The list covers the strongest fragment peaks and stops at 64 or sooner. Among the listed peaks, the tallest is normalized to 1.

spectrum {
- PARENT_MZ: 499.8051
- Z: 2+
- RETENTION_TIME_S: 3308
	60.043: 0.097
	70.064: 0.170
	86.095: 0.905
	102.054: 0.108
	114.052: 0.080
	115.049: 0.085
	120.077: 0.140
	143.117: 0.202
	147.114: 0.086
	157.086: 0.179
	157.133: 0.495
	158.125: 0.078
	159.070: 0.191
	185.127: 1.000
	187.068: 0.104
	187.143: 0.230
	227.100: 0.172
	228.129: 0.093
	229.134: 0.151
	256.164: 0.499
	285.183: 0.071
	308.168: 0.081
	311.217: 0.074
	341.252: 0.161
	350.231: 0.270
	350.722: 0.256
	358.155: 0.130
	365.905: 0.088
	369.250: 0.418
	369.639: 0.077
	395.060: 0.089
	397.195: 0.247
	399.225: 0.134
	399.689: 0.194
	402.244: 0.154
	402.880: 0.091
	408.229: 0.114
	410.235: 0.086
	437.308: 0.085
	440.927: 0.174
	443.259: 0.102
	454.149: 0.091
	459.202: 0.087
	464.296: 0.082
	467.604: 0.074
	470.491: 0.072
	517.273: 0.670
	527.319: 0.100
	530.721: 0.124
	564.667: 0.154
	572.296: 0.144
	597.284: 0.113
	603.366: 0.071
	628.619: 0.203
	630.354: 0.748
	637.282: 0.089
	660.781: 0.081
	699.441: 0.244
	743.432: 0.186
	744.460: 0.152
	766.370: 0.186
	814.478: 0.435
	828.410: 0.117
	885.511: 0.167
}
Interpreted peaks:
* 402.244 = y3
* 517.273 = y4
* 630.354 = y5
* 743.432 = y6
* 814.478 = y7
* 885.511 = y8
* 443.259 = y8++
* 185.127 = b2
* 256.164 = b3
* 369.250 = b4
* 399.225 = y7-NH3++
* 157.133 = a2
* 341.252 = a4
* 86.095 = imm L/I
Putative IDs:
1. LAALIDINR (99%)
Modifications: none
Formula: C44H79N13O13
Mass error: +3.6 ppm
Explained intensity: 48%
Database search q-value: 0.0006

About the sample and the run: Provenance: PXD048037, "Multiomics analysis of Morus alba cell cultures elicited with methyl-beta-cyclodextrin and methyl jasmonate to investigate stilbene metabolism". Sample source (organism): Morus alba. Sample conditions: material: suspension culture cells; extract: total protein, phenol extraction, tryptic digest; time: 24 h. The protease here was trypsin. Measured on 6550 iFunnel Q-TOF LC/MS (CID).